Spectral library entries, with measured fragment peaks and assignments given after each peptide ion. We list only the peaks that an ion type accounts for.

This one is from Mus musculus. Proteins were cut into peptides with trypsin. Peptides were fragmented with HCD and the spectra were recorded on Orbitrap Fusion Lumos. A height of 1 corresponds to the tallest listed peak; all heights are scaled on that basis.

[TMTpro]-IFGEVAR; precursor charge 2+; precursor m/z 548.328
751.432/1.000 (b4)
175.119/0.921 (y1)
418.299/0.550 (b1)
305.215/0.547 (whole tag)
345.225/0.475 (y3)
678.359/0.420 (y6)
850.502/0.378 (b5)
565.366/0.259 (b2)
229.130/0.226 (y2-NH3)
390.304/0.218 (a1)
622.389/0.199 (b3)
158.093/0.188 (y1-NH3)
723.436/0.177 (a4)
334.140/0.135 (int. FGE)
Assignment confidence: high, 99%

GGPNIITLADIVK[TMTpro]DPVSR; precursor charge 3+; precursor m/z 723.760
458.273/1.000 (y4)
866.523/0.498 (y13^2 M+1)
809.981/0.451 (y12^2 M+1)
212.103/0.402 (b3)
866.022/0.380 (y13^2)
809.478/0.306 (y12^2)
422.204/0.246 (b5-NH3)
439.230/0.193 (b5)
411.236/0.170 (a5)
326.146/0.161 (b4)
609.383/0.160 (y8^2)
702.414/0.147 (y10^2)
325.187/0.133 (int. PNI)
759.456/0.125 (y11^2 M+1)
758.956/0.120 (y11^2)
309.120/0.094 (b4-NH3)
175.119/0.089 (y1)
Assignment confidence: high, 99%

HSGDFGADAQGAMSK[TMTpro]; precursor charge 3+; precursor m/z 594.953
538.353/1.000 (y2)
787.302/0.687 (b8)
669.394/0.474 (y3)
451.321/0.458 (y1)
522.213/0.263 (b11^2)
601.237/0.255 (b6)
672.275/0.218 (b7)
858.339/0.216 (b9)
797.453/0.215 (y5)
104.053/0.151 (immonium M)
544.216/0.125 (b5)
1043.420/0.124 (b11)
429.673/0.122 (b9^2)
1114.457/0.119 (b12)
397.147/0.115 (b4)
394.154/0.101 (b8^2)
336.641/0.098 (b7^2)
225.098/0.095 (b2)
740.431/0.093 (y4)
110.071/0.092 (immonium H)
187.071/0.089 (int. AD)
513.208/0.079 (b11-H2O^2)
769.291/0.074 (b8-H2O)
200.103/0.070 (int. AQ)
101.071/0.070 (immonium Q)
186.087/0.066 (int. QG)
257.125/0.064 (int. AQG)
244.093/0.057 (int. GAD)
986.397/0.056 (b10)
840.328/0.048 (b9-H2O)
830.345/0.044 (a9)
1097.434/0.043 (b12-NH3)
305.215/0.042 (whole tag)
1086.462/0.041 (a12)
159.077/0.039 (int. AD-CO)
651.382/0.039 (y3-H2O)
Assignment confidence: high, 99%

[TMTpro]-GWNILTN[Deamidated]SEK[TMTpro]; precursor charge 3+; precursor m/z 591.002
662.359/1.000 (b3)
775.443/0.517 (b4)
451.320/0.393 (y1)
883.470/0.217 (y5)
667.395/0.216 (y3)
782.422/0.167 (y4)
580.363/0.141 (y2)
747.448/0.119 (a4)
362.236/0.082 (b1)
548.316/0.079 (b2)
888.525/0.077 (b5)
217.082/0.061 (int. TN[Deamidated])
305.214/0.060 (whole tag)
634.362/0.044 (a3)
865.460/0.041 (y5-H2O)
562.353/0.037 (y2-H2O)
764.413/0.036 (y4-H2O)
189.087/0.032 (int. TN[Deamidated]-CO)
215.139/0.027 (int. LT)
996.556/0.026 (y6)
649.384/0.024 (y3-H2O)
187.144/0.023 (int. LT-CO)
Assignment confidence: high, 99%